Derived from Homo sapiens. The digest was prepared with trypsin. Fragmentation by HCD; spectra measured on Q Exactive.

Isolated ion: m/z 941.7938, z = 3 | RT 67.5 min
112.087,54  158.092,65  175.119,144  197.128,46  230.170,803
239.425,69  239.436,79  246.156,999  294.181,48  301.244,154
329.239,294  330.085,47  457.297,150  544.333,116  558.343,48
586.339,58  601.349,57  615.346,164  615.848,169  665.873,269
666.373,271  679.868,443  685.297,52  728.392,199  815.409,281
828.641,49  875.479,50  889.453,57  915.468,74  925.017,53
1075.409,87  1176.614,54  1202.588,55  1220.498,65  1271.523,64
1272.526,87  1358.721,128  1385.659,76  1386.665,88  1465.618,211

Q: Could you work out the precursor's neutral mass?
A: 2822.360 Da, from (m/z − 1.00728) × 3.

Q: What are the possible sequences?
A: [+229.1629]-VQENDGK[+229.1629]EPPPVVNY[+79.9663]EEDAR
Conf.: 0.99

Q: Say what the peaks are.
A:
| m/z | ion |
|---|---|
| 175.119 | y1 |
| 246.156 | y2 |
| 1075.409 | y8 |
| 1271.523 | y10 |
| 1465.618 | y12 |
| 329.239 | b1 |
| 457.297 | b2 |
| 586.339 | b3 |
| 815.409 | b5 |
| 615.346 | b7++ |
| 1358.721 | b8 |
| 679.868 | b8++ |
| 728.392 | b9++ |
| 158.092 | y1-NH3 |
| 301.244 | a1 |
| 558.343 | a3 |
| 197.128 | int. PV |
| 294.181 | int. PPV |
| 112.087 | immonium R-NH3 |
| 230.170 | intact tag |
| 615.848 | b7++ 13C |
| 1272.526 | y10 13C |

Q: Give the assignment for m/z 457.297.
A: The ion b2 accounts for m/z 457.297: the first 2 residues (VQ), charge 1+.

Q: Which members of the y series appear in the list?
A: y1, y2, y8, y10 and y12.